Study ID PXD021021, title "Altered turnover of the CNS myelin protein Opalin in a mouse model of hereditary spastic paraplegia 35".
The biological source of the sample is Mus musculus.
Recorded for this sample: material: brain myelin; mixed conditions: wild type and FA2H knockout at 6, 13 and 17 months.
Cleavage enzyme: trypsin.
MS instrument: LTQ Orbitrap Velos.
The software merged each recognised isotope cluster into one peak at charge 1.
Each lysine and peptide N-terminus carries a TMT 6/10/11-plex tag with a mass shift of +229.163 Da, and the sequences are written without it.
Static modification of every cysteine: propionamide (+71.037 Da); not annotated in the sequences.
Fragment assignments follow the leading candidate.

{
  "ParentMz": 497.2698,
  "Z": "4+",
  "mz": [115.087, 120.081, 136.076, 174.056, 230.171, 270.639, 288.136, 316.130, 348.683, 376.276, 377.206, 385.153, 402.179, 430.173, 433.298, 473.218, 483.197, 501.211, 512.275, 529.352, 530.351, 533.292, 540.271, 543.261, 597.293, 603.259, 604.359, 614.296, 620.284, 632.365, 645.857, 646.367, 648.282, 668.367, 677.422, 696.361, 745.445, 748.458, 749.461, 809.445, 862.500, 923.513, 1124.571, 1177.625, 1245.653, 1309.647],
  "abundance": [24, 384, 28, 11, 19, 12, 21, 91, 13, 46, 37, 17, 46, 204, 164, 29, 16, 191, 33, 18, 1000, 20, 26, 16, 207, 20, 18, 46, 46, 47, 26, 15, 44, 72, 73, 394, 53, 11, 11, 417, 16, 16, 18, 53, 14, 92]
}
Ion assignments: 376.276 = y1, 433.298 = y2, 530.351 = y3, 677.422 = y4, 748.458 = y5, 862.500 = y6, 1177.625 = y8, 645.857 = y9++, 377.206 = b1, 540.271 = b2, 597.293 = b3, 696.361 = b4, 809.445 = b5, 1124.571 = b7, 1309.647 = b9, 533.292 = b3-CH4SO, 632.365 = b4-CH4SO, 745.445 = b5-CH4SO, 1245.653 = b9-CH4SO, 512.275 = a2, 668.367 = a4, 288.136 = internal PW[Dioxidation]-CO, 316.130 = internal PW[Dioxidation], 430.173 = internal PW[Dioxidation]N, 501.211 = internal PW[Dioxidation]NA, 543.261 = internal LPW[Dioxidation]N, 648.282 = internal PW[Dioxidation]NAF, 120.081 = imm(F), 136.076 = imm(Y), 230.171 = cleaved tag
Plausible peptides:
#1 M[Oxidation]YGVLPW[Dioxidation]NAFPGK - good, 90%
Chemical formula: C88[13C]8H142N18[15N]2O23S; Monoisotopic mass: 1985.0487 Da; Mass error: +0.7 ppm; Bond coverage: 11 of 12; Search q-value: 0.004; From protein: Myelin proteolipid protein (Plp1, P60202); Residues: 206-218; Neutral mass: 1985.050 Da